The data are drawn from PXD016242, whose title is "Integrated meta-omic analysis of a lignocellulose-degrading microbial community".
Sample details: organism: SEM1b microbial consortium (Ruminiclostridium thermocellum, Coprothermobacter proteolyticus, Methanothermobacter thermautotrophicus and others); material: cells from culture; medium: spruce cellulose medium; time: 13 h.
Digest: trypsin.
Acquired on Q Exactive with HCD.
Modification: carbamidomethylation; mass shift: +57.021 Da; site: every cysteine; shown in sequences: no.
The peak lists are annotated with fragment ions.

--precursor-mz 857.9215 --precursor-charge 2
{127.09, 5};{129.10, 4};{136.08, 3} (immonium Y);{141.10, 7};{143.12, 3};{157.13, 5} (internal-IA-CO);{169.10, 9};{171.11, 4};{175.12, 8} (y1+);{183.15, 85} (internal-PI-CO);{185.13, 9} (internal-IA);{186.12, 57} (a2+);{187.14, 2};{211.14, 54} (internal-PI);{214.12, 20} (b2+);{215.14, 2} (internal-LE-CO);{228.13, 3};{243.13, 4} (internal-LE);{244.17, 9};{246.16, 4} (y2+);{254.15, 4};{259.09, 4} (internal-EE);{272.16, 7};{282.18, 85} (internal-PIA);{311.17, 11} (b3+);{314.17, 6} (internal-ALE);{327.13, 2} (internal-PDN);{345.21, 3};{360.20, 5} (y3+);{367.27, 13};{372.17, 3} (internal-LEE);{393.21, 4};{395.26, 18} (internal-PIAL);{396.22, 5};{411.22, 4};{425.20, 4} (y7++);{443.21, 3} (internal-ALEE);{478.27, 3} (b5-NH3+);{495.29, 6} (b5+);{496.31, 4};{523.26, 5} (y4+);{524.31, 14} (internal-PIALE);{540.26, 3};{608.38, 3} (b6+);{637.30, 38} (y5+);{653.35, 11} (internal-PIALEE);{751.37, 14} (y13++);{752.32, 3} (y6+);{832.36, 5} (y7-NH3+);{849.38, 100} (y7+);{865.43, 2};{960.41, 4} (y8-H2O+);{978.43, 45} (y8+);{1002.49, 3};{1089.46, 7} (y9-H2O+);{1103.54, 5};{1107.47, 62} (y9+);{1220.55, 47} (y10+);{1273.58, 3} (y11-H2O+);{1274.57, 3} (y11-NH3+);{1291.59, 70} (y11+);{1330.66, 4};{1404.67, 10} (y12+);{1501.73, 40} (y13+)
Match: NVPIALEEPDNYNAR (confidence 99%)
Modified residues: none
Chemical formula: C74H115N21O26
Calculated monoisotopic mass: 1713.8322 Da
Bond coverage: 13 of 14
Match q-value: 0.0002
Protein match: Iron-containing alcohol dehydrogenase (Cthe_0101, A3DBL3)
Taxon: Acetivibrio thermocellus
Neutral mass: 1713.828 Da
Stretches of unproven order: N1-V2
Probable second peptide in the scan: GITINITHVEYETPK, 2+, precursor 857.95. Ions: b2+ = 171.11, y2+ = 244.17, b3+ = 272.16, y3+ = 345.21, y7+ = 865.43, y8+ = 1002.49, y9+ = 1103.54, y11+ = 1330.66